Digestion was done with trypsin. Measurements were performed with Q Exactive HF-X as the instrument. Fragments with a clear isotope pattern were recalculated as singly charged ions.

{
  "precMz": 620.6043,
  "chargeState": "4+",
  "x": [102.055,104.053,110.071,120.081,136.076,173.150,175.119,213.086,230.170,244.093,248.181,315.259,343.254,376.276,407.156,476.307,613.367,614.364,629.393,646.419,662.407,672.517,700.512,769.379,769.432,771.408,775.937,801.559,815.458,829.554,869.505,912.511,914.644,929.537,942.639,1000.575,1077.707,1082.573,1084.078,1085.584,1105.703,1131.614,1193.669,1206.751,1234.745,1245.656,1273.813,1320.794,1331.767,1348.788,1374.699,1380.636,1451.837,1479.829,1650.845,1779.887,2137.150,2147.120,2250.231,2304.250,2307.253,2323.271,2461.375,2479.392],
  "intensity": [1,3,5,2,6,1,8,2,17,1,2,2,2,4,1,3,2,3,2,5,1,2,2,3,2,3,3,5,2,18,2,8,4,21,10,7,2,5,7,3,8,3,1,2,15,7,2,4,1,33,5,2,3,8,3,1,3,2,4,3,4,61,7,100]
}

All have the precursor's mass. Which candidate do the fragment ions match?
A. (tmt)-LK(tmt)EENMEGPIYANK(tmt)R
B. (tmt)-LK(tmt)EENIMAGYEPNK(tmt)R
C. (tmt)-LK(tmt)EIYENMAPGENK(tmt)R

Answer: C ((tmt)-LK(tmt)EIYENMAPGENK(tmt)R). Matched b and y ions: 8 for A, 8 for B and 20 for C.

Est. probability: 99%
Peaks accounted for: E immonium at 102.055, M immonium at 104.053, Y immonium at 136.076, y1 at 175.119, tag ion at 230.170, internal EN at 244.093, a1 at 315.259, b1 at 343.254, internal YEN at 407.156, y3-NH3 at 629.393, y3 at 646.419, a2 at 672.517, b2 at 700.512, y11++ at 769.379, b9++ at 775.937, a3 at 801.559, y5-NH3 at 815.458, b3 at 829.554, y6-NH3 at 912.511, a4 at 914.644, y6 at 929.537, b4 at 942.639, y7 at 1000.575, a5 at 1077.707, b5 at 1105.703, y8 at 1131.614, a6 at 1206.751, b6 at 1234.745, y9 at 1245.656, a7 at 1320.794, b7-NH3 at 1331.767, b7 at 1348.788, y10 at 1374.699, a8 at 1451.837, b8 at 1479.829, y12 at 1650.845, y13 at 1779.887, y14 at 2137.150, parent at 2479.392